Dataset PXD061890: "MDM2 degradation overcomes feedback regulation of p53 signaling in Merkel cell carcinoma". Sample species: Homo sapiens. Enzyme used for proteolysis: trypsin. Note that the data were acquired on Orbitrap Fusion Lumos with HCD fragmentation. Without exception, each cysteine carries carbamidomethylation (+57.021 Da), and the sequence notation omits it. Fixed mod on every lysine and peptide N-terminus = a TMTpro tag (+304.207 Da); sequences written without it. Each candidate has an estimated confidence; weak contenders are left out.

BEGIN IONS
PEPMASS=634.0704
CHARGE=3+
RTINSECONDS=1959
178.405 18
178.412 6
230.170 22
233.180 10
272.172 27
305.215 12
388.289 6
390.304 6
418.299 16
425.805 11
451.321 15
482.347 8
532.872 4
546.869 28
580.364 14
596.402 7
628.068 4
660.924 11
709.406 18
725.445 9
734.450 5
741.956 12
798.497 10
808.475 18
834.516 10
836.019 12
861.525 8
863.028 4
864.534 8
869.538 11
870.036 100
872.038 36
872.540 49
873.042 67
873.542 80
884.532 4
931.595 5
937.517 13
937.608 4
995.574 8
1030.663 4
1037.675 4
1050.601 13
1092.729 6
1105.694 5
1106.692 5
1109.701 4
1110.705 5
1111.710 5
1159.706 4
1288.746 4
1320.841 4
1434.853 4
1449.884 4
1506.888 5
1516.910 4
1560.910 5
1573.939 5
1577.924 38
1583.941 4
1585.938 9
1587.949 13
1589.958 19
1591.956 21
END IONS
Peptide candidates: {"LKLEVEEK": "firm, 99%"}
Chemical formula: C68[13C]21H153N13[15N]6O24; Theoretical neutral mass: 1899.1862 Da; Bond coverage: 7 of 7; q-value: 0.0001; Protein: Centrosomal protein of 131 kDa (CEP131, Q9UPN4); Position in protein: 576-583; Protein's organism: Homo sapiens; Observed mass: 1899.189 Da
Fragment assignments: y1 = 451.321, y2 = 580.364, y3 = 709.406, y4 = 808.475, y5 = 937.517, y6 = 1050.601, y7++ = 741.956, b1 = 418.299, b2++ = 425.805, b3++ = 482.347, b4 = 1092.729, b4++ = 546.869, b5++ = 596.402, b6 = 1320.841, b6++ = 660.924, b7 = 1449.884, b7++ = 725.445, a1 = 390.304, precursor-H2O+++ = 628.068, tag ion = 305.215